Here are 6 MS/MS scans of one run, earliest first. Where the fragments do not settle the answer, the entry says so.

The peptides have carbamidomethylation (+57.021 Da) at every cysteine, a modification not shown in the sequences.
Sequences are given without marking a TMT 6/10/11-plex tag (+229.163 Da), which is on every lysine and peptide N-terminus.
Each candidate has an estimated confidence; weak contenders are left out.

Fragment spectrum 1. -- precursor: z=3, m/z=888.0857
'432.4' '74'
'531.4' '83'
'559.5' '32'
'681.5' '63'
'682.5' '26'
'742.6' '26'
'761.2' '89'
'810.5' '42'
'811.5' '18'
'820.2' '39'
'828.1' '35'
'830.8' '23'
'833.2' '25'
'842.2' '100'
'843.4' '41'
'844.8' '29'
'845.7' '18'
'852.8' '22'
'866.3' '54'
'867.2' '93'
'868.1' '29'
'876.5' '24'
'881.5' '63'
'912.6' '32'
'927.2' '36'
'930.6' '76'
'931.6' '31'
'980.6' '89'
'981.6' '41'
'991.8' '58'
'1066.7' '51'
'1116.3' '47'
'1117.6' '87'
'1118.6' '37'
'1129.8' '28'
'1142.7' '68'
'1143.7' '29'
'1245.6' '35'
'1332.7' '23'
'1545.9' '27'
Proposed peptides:
1. SDVPNTSPN[Deamidated]STSQHVAEFETER (prob. 95%)
Mass error: -0.2 ppm
Fragment annotation: b(2) at 432.4; b(3) at 531.4; y(9)^2 at 559.5; y(5) at 681.5; y(5) M+1 at 682.5; b(5) at 742.6; y(13)^2 at 761.2; y(6) at 810.5; y(6) M+1 at 811.5; b(14)-H2O^2 at 833.2; b(14)^2 at 842.2; y(15)^2 at 867.2; y(7) at 881.5; b(7)-H2O at 912.6; b(16)^2 at 927.2; b(7) at 930.6; b(7) M+1 at 931.6; y(8) at 980.6; y(8) M+1 at 981.6; b(17)^2 at 991.8; y(19)^2 at 1066.7; y(20)^2 at 1116.3; y(9) at 1117.6; y(9) M+1 at 1118.6; b(19)^2 at 1129.8; b(9) at 1142.7; b(9) M+1 at 1143.7; y(10) at 1245.6; y(11) at 1332.7; b(13) at 1545.9

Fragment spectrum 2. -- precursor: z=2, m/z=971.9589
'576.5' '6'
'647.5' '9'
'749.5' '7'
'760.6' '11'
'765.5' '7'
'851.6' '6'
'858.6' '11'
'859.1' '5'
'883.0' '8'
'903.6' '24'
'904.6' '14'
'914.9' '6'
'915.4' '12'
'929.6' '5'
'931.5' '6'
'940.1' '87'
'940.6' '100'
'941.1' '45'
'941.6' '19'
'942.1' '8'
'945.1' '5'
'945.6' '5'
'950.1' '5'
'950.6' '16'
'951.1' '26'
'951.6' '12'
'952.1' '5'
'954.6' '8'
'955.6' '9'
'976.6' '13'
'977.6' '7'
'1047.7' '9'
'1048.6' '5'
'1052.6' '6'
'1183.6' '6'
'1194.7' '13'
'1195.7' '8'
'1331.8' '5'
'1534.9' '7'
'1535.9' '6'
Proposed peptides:
1. SCVAITDAFPQN[Deamidated]M[Oxidation]SR (prob. 60%)
2. SCVAITDAFPQ[Deamidated]NM[Oxidation]SR (prob. 10%)
3. another sequence or form (prob. 30%)
Fragment annotation, taking the likeliest candidate: b(3) at 576.5; b(4) at 647.5; y(6) at 749.5; b(5) at 760.6; y(8)-NH3 at 950.6; b(7) at 976.6; b(7) M+1 at 977.6; b(8) at 1047.7; b(8) M+1 at 1048.6; y(10) at 1183.6; b(9) at 1194.7; b(9) M+1 at 1195.7; b(12) at 1534.9; b(12) M+1 at 1535.9

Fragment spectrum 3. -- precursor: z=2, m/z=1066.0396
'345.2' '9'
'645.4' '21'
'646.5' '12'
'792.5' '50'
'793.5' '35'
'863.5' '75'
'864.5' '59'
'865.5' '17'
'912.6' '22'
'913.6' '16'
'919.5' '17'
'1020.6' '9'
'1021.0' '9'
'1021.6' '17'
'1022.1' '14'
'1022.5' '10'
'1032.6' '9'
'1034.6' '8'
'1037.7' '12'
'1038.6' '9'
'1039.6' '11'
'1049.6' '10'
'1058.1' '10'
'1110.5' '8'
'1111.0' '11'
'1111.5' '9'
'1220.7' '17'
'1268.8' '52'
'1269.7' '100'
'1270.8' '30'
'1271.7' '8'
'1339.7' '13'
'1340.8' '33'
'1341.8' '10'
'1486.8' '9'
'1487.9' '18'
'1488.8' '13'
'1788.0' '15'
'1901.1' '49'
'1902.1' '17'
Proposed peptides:
1. N[Deamidated]ATQFAPVCPQNIIDGR (prob. 75%)
2. NATQ[Deamidated]FAPVCPQNIIDGR (prob. 10%)
3. another sequence or form (prob. 15%)
Fragment annotation, taking the likeliest candidate: b(1) at 345.2; b(4) at 645.4; b(5) at 792.5; b(6) at 863.5; y(8) at 912.6; y(8) M+1 at 913.6; y(11) at 1268.8; y(12) at 1339.7; y(13) at 1486.8

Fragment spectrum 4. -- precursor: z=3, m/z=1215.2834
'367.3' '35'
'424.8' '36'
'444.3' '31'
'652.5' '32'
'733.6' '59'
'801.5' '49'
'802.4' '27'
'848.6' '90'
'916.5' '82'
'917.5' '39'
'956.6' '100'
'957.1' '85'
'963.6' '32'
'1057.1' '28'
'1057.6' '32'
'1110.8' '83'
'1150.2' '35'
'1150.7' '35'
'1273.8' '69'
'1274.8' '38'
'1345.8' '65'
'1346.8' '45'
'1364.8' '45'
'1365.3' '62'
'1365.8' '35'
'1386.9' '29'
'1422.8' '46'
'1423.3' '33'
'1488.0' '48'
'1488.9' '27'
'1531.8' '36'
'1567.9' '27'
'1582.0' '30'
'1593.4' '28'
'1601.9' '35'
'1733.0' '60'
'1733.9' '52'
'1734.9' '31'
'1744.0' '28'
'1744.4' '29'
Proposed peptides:
1. VDQNDN[Deamidated]TSLQWSNPAQQTLYFDDKK (prob. 65%)
2. VDQN[Deamidated]DNTSLQWSNPAQQTLYFDDKK (prob. 25%)
Fragment annotation, taking the likeliest candidate: y(2)^2 at 367.3; y(3)^2 at 424.8; b(2) at 444.3; y(2) at 733.6; b(5) at 801.5; b(5) M+1 at 802.4; y(3) at 848.6; b(6) at 916.5; b(6) M+1 at 917.5; y(12)^2 at 956.6; y(4) at 963.6; y(14)^2 at 1057.1; y(5) at 1110.8; y(15)^2 at 1150.2; y(6) at 1273.8; y(6) M+1 at 1274.8; b(10) at 1345.8; b(10) M+1 at 1346.8; y(19)^2 at 1364.8; y(7) at 1386.9; y(8) at 1488.0; y(8) M+1 at 1488.9; b(11) at 1531.8; b(13) at 1733.0; b(13) M+1 at 1733.9; y(10) at 1744.0

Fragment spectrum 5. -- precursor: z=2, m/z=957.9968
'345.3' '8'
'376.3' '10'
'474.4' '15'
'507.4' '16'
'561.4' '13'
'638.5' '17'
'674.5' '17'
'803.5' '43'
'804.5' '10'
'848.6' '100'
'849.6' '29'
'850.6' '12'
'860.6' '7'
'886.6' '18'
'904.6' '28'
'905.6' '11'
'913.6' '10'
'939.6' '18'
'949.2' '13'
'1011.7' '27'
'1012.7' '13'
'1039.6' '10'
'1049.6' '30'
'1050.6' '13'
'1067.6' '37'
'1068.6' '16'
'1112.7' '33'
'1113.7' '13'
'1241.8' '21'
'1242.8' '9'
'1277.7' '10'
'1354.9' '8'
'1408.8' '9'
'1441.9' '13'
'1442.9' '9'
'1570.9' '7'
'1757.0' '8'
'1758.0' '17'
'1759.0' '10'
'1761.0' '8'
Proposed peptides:
1. N[Deamidated]ESLETYPLMMK (prob. 99%)
Mass error: -4.9 ppm
Fragment annotation: b(1) at 345.3; y(1) at 376.3; b(2) at 474.4; y(2) at 507.4; b(3) at 561.4; y(3) at 638.5; b(4) at 674.5; b(5) at 803.5; b(5) M+1 at 804.5; y(5) at 848.6; y(5) M+1 at 849.6; b(6)-H2O at 886.6; b(6) at 904.6; b(6) M+1 at 905.6; precursor-H2O^2 at 949.2; y(6) at 1011.7; y(6) M+1 at 1012.7; a(7) at 1039.6; b(7)-H2O at 1049.6; b(7) at 1067.6; b(7) M+1 at 1068.6; y(7) at 1112.7; y(7) M+1 at 1113.7; y(8) at 1241.8; y(8) M+1 at 1242.8; b(9) at 1277.7; y(9) at 1354.9; b(10) at 1408.8; y(10) at 1441.9; y(10) M+1 at 1442.9; y(11) at 1570.9

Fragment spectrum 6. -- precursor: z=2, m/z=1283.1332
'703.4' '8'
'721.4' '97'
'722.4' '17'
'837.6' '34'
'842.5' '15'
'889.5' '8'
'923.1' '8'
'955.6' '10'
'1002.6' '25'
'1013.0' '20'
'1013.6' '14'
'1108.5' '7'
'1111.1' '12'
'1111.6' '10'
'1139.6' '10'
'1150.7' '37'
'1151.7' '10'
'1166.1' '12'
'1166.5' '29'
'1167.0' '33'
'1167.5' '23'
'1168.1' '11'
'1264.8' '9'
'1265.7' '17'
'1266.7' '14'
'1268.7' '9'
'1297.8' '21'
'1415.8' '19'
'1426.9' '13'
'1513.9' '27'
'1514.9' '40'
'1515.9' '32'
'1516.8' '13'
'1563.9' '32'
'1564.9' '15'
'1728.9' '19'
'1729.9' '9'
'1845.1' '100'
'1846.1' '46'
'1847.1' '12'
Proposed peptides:
1. N[Deamidated]CTDPAIHEFPTDLFSNK (prob. 80%)
2. another sequence or form (prob. 20%)
Fragment annotation: b(4)-H2O at 703.4; b(4) at 721.4; b(4) M+1 at 722.4; y(5) at 837.6; b(6) at 889.5; y(14)^2 at 923.1; b(7) at 1002.6; y(17)^2 at 1111.1; b(8) at 1139.6; y(8) at 1150.7; y(8) M+1 at 1151.7; b(9) at 1268.7; y(9) at 1297.8; b(10) at 1415.8; y(10) at 1426.9; y(11) at 1563.9; y(11) M+1 at 1564.9; b(13) at 1728.9; b(13) M+1 at 1729.9; y(14) at 1845.1; y(14) M+1 at 1846.1

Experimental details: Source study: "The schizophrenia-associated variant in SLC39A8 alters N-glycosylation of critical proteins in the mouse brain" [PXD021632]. The study asks whether the schizophrenia-associated A391T variant of the manganese transporter SLC39A8 changes protein N-glycosylation in the brain, using homozygous knock-in mice compared with wild type. Cortex N-glycopeptides from several mice were enriched, TMT-labelled, pooled and fractionated by high-pH reversed phase. These runs are fractions of one multiplexed pool. Sample details: organism: Mus musculus; material: cerebral cortex; time: adult; extract: N-glycopeptides (HILIC and multi-lectin enrichment, PNGase F deglycosylated); fraction: 8. Protein digestion was performed with trypsin. Instrument: Orbitrap Fusion Lumos, CID. Fragment m/z values are accurate only to about 0.5.